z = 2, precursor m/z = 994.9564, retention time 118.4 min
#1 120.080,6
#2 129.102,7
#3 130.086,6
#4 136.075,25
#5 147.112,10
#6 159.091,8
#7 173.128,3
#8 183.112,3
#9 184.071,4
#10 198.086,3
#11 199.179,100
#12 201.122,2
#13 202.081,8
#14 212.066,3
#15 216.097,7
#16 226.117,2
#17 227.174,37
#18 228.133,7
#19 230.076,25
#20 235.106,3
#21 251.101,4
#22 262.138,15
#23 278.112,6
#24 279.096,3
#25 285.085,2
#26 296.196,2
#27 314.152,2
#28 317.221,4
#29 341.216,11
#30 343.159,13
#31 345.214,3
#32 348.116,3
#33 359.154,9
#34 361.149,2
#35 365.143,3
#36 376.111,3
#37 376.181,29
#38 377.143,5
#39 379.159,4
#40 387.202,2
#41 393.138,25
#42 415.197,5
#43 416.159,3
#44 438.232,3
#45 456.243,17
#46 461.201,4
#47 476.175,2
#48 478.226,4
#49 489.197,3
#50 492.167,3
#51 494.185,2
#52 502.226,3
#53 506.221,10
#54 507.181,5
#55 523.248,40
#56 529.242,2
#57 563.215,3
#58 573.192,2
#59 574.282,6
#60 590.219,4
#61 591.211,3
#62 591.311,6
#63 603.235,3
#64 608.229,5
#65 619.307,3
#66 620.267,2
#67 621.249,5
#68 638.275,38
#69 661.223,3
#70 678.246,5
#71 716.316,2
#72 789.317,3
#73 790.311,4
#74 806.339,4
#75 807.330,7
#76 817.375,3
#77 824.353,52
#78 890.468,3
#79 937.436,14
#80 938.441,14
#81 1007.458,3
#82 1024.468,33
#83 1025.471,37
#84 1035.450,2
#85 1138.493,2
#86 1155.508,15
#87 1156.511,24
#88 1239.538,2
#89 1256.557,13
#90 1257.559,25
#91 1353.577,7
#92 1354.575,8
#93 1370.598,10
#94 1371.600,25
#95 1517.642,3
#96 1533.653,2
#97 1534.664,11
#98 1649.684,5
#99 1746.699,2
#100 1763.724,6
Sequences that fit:
1. LINDYNTMSIWDFNDK, 99%
Formula: C89H129N21O29S
Monoisotopic mass: 1987.8986 Da
Precursor mass error: -0.2 ppm
Backbone bonds with an ion: 14 of 15
Observed mass: 1987.898 Da
Residues the ladder does not order: none
Matched peaks:
mz,ion
120.080,immonium F
129.102,y1-18
130.086,y1-17
136.075,immonium Y
147.112,y1
159.091,immonium W
173.128,SI-28 internal
183.112,SI-18 internal
198.086,NT-18 internal
199.179,a2
201.122,SI internal
202.081,ND-28 internal
216.097,NT internal
227.174,b2
228.133,IN internal
230.076,ND internal
251.101,DY-28 internal
262.138,y2
278.112,YN internal
279.096,DY internal
341.216,b3
343.159,IND internal
359.154,y3-17
361.149,YNT-18 internal
376.181,y3
377.143,DFN internal
379.159,YNT internal
387.202,SIW internal
393.138,NDY internal
415.197,IWD internal
438.232,b4-18
456.243,b4
492.167,DFND internal
494.185,DYNT internal
502.226,SIWD internal
506.221,y4-17
507.181,NDYN internal
523.248,y4
591.311,a5
619.307,b5
620.267,y5-18
621.249,y5-17
638.275,y5
716.316,b6-17
806.339,y6-18
807.330,y6-17
817.375,b7-17
824.353,y6
937.436,y7
938.441,y7 isotope
1024.468,y8
1025.471,y8 isotope
1155.508,y9
1239.538,y10-17
1256.557,y10
1353.577,y11-17
1354.575,y11-17 isotope
1370.598,y11
1533.653,y12

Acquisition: The sample: organism: Arabidopsis thaliana; strain: Col-0; material: purified chloroplasts from rosette leaves; time: about 9 weeks after sowing; medium: potting mix, short day (10 h light); extract: PreOmics iST lysis, S-trap tryptic digest. Proteolysis: trypsin. Mass spectrometer Q Exactive HF, fragmentation HCD.